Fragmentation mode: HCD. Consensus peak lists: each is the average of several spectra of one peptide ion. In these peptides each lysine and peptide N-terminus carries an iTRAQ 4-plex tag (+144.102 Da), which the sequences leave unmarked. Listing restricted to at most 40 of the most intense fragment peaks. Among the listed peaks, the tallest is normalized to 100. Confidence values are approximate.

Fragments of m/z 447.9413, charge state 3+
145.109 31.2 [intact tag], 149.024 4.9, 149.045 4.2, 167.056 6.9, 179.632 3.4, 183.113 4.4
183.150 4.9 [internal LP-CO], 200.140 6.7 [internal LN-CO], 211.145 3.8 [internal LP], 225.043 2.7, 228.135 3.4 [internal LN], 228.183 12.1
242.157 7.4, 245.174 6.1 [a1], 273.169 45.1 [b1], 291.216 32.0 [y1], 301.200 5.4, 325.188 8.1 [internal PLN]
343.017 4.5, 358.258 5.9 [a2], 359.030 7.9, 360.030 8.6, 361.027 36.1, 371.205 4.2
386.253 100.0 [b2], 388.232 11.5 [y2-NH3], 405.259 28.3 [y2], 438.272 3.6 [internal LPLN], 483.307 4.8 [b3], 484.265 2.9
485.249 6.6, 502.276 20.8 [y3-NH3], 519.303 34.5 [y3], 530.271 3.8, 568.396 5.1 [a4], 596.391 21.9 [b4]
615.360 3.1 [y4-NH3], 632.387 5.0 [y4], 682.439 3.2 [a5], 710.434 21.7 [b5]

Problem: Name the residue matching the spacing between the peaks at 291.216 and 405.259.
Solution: A difference of 114.043 is observed; it matches asparagine (N), residue mass 114.043.

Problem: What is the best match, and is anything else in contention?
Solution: QLPLNINNK (confidence 99%)

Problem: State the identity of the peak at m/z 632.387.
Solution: The signal at m/z 632.387 corresponds to y4, namely the last 4 residues (INNK), charge 1+.

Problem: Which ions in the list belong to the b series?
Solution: b1, b2, b3, b4 and b5.